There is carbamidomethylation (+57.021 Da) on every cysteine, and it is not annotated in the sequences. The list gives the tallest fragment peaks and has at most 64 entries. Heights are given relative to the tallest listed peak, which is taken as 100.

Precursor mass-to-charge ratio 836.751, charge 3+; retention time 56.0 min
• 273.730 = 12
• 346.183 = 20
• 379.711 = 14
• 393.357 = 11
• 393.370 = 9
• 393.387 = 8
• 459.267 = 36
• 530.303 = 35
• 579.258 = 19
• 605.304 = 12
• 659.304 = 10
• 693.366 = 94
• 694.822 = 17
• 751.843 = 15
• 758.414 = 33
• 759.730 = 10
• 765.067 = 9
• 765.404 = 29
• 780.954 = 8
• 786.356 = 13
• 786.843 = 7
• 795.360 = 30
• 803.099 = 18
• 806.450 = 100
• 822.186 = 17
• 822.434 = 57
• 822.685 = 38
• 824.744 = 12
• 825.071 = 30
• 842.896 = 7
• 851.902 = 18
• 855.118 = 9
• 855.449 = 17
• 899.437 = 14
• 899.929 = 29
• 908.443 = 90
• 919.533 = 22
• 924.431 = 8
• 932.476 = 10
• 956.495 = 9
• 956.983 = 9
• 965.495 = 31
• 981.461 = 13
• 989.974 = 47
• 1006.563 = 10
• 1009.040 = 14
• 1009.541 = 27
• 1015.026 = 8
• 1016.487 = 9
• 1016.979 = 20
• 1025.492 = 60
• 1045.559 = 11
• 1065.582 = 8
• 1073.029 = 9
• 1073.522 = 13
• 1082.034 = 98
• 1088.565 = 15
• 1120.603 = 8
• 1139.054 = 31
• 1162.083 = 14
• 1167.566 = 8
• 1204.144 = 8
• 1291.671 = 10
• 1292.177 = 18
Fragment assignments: 346.183 y3, 459.267 y4, 530.303 y5, 693.366 y6, 806.450 y7, 919.533 y8, 1006.563 y9, 1120.603 y10, 965.495 y17(2+), 1015.026 y18(2+), 1088.565 y19(2+), 1162.083 y20(2+), 579.258 b5, 659.304 b11(2+), 694.822 b12(2+), 751.843 b13(2+), 795.360 b14(2+), 851.902 b15(2+), 908.443 b16(2+), 989.974 b17(2+), 1025.492 b18(2+), 1082.034 b19(2+), 1139.054 b20(2+), 1167.566 b21(2+), 956.495 y17-18(2+), 956.983 y17-17(2+), 786.356 b14-18(2+), 786.843 b14-17(2+), 842.896 b15-18(2+), 899.437 b16-18(2+), 899.929 b16-17(2+), 981.461 b17-17(2+), 1016.487 b18-18(2+), 1016.979 b18-17(2+), 1073.029 b19-18(2+), 1073.522 b19-17(2+)
Best hit: NAM(+15.99)FVPHYNLNANSIIYALNGR
Confidence in the match: almost certain, 99%
PTMs: oxidation on M3
Theoretical neutral mass: 2507.2380 Da
Explained intensity: 68%
Cleavages seen: 15 of 21
Neutral mass: 2507.231 Da
Order taken from the database: N1-A2, P6-N11

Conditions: The proteins had been digested by trypsin. The spectra come from LTQ Orbitrap, and fragmentation was by CID.